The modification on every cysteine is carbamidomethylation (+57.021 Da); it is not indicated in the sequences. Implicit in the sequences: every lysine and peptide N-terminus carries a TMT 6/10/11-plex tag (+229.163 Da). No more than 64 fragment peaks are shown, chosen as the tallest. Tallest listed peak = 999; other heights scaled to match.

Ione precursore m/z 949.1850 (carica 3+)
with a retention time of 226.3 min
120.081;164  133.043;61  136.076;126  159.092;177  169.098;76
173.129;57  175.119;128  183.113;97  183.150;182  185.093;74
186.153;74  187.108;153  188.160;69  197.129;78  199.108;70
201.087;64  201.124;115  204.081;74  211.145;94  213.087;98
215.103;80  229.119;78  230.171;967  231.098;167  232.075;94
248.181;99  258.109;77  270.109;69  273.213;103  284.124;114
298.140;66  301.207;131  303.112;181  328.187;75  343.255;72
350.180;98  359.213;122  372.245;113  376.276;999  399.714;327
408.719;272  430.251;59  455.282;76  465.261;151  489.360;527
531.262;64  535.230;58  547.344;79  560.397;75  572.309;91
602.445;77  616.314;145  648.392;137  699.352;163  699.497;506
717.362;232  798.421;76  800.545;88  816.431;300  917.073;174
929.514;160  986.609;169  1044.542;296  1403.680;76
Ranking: {"EAGETVLDVSDLCAAVGETPILK": "high, 99%"}
Modified residues: only the fixed ones
Formula: C118[13C]8H211N27[15N]2O42S
Precursor mass error: +4.8 ppm
Matched intensity: 52%
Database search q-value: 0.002
Neutral mass: 2844.533 Da
Termini: one end was not made by the enzyme
Stretches of unproven order: G3-E4, V9-V16, G17-E18
Interpreted peaks:
133.04: immonium C(cam)
230.17: intact tag
258.11: internal AGE
303.11: internal CAA
328.19: internal VLD
359.21: b1
376.28: y1
430.25: b2
489.36: y2
602.45: y3
616.31: b4
699.35: b5-H2O
699.50: y4
717.36: b5
798.42: b6-H2O
800.55: y5
816.43: b6
929.51: b7
986.61: y7
1044.54: b8

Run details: The material is from Emiliania huxleyi. Digestion was done with trypsin. Tandem mass spectra were obtained on Q Exactive HF by means of HCD fragmentation.